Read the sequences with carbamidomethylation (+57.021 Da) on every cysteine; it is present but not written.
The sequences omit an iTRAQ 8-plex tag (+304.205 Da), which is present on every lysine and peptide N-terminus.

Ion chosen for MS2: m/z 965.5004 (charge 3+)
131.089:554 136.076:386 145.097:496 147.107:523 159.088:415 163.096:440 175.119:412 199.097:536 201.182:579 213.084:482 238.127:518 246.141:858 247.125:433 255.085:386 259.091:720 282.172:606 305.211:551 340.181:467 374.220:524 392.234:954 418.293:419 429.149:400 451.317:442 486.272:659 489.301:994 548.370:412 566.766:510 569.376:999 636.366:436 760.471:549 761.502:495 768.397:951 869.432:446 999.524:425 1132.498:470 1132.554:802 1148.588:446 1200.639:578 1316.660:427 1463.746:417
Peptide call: WYNPPWFSEAIPSAPYDPLALR
Posterior probability: 60%
Alternatives: none in contention
Peak annotations: Imm-Y = 136.076, y1 = 175.119, intact tag = 305.211, y5 = 569.376, b3 = 768.397, b6 = 1148.588

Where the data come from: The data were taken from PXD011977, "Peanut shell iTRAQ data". Material from Arachis hypogaea was analysed. Enzyme: trypsin. What were the spectra measured on? TripleTOF 5600.